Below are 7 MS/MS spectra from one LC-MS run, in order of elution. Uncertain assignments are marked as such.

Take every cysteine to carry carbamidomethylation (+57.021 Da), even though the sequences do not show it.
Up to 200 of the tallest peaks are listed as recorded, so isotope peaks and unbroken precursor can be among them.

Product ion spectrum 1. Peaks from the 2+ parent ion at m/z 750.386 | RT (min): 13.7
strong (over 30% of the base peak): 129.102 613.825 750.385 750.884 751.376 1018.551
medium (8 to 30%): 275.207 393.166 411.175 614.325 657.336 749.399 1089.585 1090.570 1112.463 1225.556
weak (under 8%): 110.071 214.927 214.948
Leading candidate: WSHATNSQEALKK (prob. 0.99)
PTMs: none
Peak identities: 110.071 [H immonium], 129.102 [y1-H2O], 275.207 [y2], 393.166 [b3-H2O], 411.175 [b3], 613.825 [y11²⁺], 614.325 [y11²⁺ 13C], 657.336 [y12²⁺], 750.385 [parent²⁺], 750.884 [parent²⁺ 13C], 1018.551 [y9], 1089.585 [y10], 1112.463 [b10], 1225.556 [b11]

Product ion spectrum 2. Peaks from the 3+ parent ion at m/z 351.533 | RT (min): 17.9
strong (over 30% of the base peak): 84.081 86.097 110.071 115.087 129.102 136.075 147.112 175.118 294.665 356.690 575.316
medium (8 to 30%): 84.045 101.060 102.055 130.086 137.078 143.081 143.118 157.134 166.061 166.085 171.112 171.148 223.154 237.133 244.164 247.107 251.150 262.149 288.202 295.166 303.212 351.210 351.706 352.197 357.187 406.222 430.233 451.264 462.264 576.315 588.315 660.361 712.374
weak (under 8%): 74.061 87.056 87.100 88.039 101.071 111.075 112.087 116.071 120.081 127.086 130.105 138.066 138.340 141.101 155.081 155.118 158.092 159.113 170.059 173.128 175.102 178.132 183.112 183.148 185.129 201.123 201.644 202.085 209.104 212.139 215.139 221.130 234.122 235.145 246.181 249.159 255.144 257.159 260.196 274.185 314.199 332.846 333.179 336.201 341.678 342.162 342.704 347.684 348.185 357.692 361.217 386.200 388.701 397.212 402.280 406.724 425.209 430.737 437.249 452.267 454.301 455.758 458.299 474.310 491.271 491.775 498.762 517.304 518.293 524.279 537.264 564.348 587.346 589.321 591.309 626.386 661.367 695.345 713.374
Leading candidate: AAVVHGTELR (prob. 0.99)
PTMs: none
Peak identities: 74.061 [T immonium], 84.045 [E-H2O immonium], 86.097 [L/I immonium], 87.100 [L/I immonium 13C], 102.055 [E immonium], 110.071 [H immonium], 111.075 [H immonium 13C], 112.087 [R-NH3 immonium], 115.087 [a2], 143.081 [b2], 158.092 [y1-NH3], 175.118 [y1], 288.202 [y2], 336.201 [int(VVH)], 347.684 [y6-H2O²⁺], 348.185 [y6-H2O²⁺ 13C], 356.690 [y6²⁺], 406.222 [y7²⁺], 406.724 [y7²⁺ 13C], 455.758 [y8²⁺], 491.271 [y9²⁺], 491.775 [y9²⁺ 13C], 518.293 [y4], 575.316 [y5], 576.315 [y5 13C], 695.345 [y6-NH3], 712.374 [y6], 713.374 [y6 13C]

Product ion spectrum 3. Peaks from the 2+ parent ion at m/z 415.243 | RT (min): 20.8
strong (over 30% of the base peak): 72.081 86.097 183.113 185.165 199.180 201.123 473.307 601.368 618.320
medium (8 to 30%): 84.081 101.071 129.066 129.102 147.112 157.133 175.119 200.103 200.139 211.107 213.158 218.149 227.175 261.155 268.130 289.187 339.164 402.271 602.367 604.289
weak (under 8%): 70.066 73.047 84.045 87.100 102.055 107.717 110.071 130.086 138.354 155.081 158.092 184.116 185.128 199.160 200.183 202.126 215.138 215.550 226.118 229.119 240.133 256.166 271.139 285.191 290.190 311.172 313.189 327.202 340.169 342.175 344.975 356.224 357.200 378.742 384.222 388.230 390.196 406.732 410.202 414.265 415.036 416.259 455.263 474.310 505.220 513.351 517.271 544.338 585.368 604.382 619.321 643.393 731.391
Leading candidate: EVGAAIAAK (prob. 0.99)
PTMs: none
Peak identities: 72.081 [V immonium], 84.045 [E-H2O immonium], 84.081 [K-NH3 immonium], 86.097 [L/I immonium], 87.100 [L/I immonium 13C], 101.071 [int(GA-CO)], 102.055 [a1], 129.066 [int(GA)], 129.102 [y1-H2O], 130.086 [y1-NH3], 147.112 [y1], 157.133 [int(AI-CO)], 185.128 [int(AI)], 200.103 [int(GAA)], 200.139 [y2-H2O], 201.123 [a2], 202.126 [a2 13C], 211.107 [b2-H2O], 218.149 [y2], 229.119 [b2], 256.166 [int(AAI)], 268.130 [b3-H2O], 289.187 [y3], 290.190 [y3 13C], 313.189 [int(GAAI)], 327.202 [int(AAIA)], 339.164 [b4-H2O], 340.169 [b4-H2O 13C], 402.271 [y4], 406.732 [parent-NH3²⁺], 410.202 [b5-H2O], 473.307 [y5], 474.310 [y5 13C], 544.338 [y6], 601.368 [y7], 602.367 [y7 13C]

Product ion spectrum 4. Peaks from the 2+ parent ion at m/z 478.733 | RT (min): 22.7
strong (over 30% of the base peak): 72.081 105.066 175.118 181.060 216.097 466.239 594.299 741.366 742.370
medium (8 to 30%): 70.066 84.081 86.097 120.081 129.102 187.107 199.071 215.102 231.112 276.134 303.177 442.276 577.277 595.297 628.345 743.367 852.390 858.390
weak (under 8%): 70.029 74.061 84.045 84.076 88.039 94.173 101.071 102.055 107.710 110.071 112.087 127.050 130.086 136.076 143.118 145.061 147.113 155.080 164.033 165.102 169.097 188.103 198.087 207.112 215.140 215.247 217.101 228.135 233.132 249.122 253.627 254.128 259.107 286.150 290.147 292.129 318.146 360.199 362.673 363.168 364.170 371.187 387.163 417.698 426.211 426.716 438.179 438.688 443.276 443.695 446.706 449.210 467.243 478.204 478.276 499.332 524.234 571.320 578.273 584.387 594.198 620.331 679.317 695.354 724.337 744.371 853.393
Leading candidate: SQFQYQR (prob. 0.99)
PTMs: none
Peak identities: 84.045 [Q-NH3 immonium], 101.071 [Q immonium], 112.087 [R-NH3 immonium], 120.081 [F immonium], 136.076 [Y immonium], 175.118 [y1], 188.103 [a2], 198.087 [b2-H2O], 199.071 [b2-NH3], 216.097 [b2], 217.101 [b2 13C], 276.134 [int(QF)], 286.150 [y2-NH3], 292.129 [int(QY)], 303.177 [y2], 362.673 [y5-NH3²⁺], 363.168 [b3], 364.170 [b3 13C], 371.187 [y5²⁺], 449.210 [y3-NH3], 466.239 [y3], 467.243 [y3 13C], 577.277 [y4-NH3], 594.299 [y4], 595.297 [y4 13C], 724.337 [y5-NH3], 741.366 [y5], 742.370 [y5 13C], 743.367 [y5 13C2], 744.371 [y5 13C3], 852.390 [y6-NH3], 853.393 [y6-NH3 13C]

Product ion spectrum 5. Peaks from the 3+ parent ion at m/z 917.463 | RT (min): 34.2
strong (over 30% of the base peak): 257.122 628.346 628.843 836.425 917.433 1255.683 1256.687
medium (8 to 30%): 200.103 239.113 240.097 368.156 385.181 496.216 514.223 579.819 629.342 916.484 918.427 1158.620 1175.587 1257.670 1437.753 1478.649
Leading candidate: QQQQQEQQQAAQAPPPKPCYGIVK (prob. 0.60) / something else (prob. 0.40)
Peak identities: 200.103 [int(QA)], 239.113 [b2-H2O], 240.097 [b2-NH3], 257.122 [b2], 368.156 [b3-NH3], 385.181 [b3], 496.216 [b4-NH3], 514.223 [int(QQQE)], 579.819 [y10²⁺], 628.346 [y11²⁺], 628.843 [y11²⁺ 13C], 629.342 [y11²⁺ 13C2], 836.425 [y7], 1158.620 [y10], 1255.683 [y11], 1256.687 [y11 13C], 1437.753 [y13-NH3], 1478.649 [b13-NH3]

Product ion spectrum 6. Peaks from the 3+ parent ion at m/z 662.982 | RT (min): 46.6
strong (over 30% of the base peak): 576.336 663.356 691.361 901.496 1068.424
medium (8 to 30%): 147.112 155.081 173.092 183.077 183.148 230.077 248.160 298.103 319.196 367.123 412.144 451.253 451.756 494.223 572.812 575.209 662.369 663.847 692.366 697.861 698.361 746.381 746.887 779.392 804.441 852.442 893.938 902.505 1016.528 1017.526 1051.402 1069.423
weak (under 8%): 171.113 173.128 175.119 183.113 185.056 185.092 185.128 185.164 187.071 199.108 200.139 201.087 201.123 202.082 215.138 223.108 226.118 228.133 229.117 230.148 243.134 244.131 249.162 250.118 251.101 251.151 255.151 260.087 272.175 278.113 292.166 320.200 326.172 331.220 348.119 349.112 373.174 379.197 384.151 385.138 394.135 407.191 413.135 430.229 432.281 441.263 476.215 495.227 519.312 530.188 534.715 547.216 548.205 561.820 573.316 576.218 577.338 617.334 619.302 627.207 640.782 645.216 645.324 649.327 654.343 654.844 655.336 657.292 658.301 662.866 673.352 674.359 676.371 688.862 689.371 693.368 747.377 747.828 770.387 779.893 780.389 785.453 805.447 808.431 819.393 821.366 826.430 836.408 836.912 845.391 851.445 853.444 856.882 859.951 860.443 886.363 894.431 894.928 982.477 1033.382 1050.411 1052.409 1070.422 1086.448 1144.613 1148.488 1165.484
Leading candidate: EADNYSYKDPIDGSIATK (prob. 0.99)
PTMs: none
Peak identities: 147.112 [y1], 173.092 [a2], 173.128 [int(SI-CO)], 183.077 [b2-H2O], 183.113 [int(SI-H2O)], 185.128 [int(IA)], 187.071 [int(AD)], 201.087 [b2], 201.123 [int(SI)], 202.082 [int(DN-CO)], 223.108 [int(YS-CO)], 229.117 [int(ID)], 230.077 [int(DN)], 230.148 [y2-H2O], 244.131 [int(KD)], 248.160 [y2], 249.162 [y2 13C], 250.118 [int(NY-CO)], 251.101 [int(YS)], 251.151 [y5-H2O²⁺], 260.087 [int(DGS)], 278.113 [int(NY)], 292.166 [int(YK)], 298.103 [b3-H2O], 319.196 [y3], 320.200 [y3 13C], 326.172 [int(DPI)], 379.197 [int(SYK)], 407.191 [int(YKD)], 412.144 [b4-H2O], 413.135 [b4-NH3], 432.281 [y4], 451.253 [y9²⁺], 451.756 [y9²⁺ 13C], 494.223 [int(SYKD)], 495.227 [int(SYKD) 13C], 519.312 [y5], 534.715 [b9-H2O²⁺], 572.812 [y11²⁺], 573.316 [y11²⁺ 13C], 575.209 [b5-H2O], 576.218 [b5-H2O 13C], 576.336 [y6], 577.338 [y6 13C], 654.343 [y12²⁺], 654.844 [y12²⁺ 13C], 673.352 [y7-H2O], 674.359 [y7-H2O 13C], 688.862 [y13-H2O²⁺], 691.361 [y7], 692.366 [y7 13C], 693.368 [y7 13C2], 697.861 [y13²⁺], 698.361 [y13²⁺ 13C], 770.387 [y14-H2O²⁺], 779.392 [y14²⁺], 779.893 [y14²⁺ 13C], 780.389 [y14²⁺ 13C2], 804.441 [y8], 805.447 [y8 13C], 836.408 [y15²⁺], 836.912 [y15²⁺ 13C], 901.496 [y9], 902.505 [y9 13C], 1016.528 [y10], 1017.526 [y10 13C], 1068.424 [b9-H2O], 1069.423 [b9-H2O 13C], 1070.422 [b9-H2O 13C2], 1086.448 [b9], 1144.613 [y11], 1165.484 [b10-H2O]

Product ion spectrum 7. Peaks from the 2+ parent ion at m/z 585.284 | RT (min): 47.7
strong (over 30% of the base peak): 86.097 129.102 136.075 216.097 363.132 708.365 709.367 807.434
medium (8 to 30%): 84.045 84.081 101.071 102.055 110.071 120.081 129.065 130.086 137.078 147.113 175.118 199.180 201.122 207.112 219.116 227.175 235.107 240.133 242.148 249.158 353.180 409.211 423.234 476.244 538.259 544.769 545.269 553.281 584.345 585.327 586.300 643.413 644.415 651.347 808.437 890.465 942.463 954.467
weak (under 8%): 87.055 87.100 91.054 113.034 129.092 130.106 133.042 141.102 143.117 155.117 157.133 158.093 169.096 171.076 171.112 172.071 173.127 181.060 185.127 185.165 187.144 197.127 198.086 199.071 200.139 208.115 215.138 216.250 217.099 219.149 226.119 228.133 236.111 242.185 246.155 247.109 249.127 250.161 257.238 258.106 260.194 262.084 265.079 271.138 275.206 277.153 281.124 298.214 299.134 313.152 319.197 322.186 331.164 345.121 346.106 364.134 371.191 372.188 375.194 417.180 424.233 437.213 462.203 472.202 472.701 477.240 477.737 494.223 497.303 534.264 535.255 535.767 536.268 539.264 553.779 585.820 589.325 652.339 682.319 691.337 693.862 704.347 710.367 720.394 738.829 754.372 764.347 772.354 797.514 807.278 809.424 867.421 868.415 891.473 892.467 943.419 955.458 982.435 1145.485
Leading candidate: TNM(ox)VGLDTFR (prob. 0.99)
PTMs: oxidation on M3
Peak identities: 86.097 [L/I immonium], 87.055 [N immonium], 87.100 [L/I immonium 13C], 120.081 [F immonium], 158.093 [y1-NH3], 175.118 [y1], 198.086 [b2-H2O], 199.071 [b2-NH3], 216.097 [b2], 217.099 [b2 13C], 299.134 [b3-CH4SO], 322.186 [y2], 345.121 [b3-H2O], 346.106 [b3-NH3], 363.132 [b3], 364.134 [b3 13C], 423.234 [y3], 462.203 [b4], 538.259 [y4], 539.264 [y4 13C], 553.281 [parent-CH4SO²⁺], 553.779 [parent-CH4SO²⁺ 13C], 651.347 [y5], 691.337 [y6-NH3], 708.365 [y6], 709.367 [y6 13C], 710.367 [y6 13C2], 807.434 [y7], 808.437 [y7 13C], 890.465 [y8-CH4SO], 891.473 [y8-CH4SO 13C], 954.467 [y8]
Looks chimeric with: YLSDKYDYDITEAR, charge 3, m/z 584.61; its peaks: 246.155 [y2], 277.153 [b2], 375.194 [y3], 476.244 [y4], 589.325 [y5], 867.421 [y7]

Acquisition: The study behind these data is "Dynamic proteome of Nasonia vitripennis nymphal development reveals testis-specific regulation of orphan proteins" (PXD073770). Organism: Nasonia vitripennis. Proteomic profiling of heads, legs and testes of Nasonia vitripennis males across four successive pupal stages (white, red-eyed white, bicolor, black nymph), with a focus on testis differentiation. Each tissue and stage was sampled as three independent pools of 64 wasps. Enzyme used for proteolysis: trypsin. Mass spectrometer: Q Exactive HF.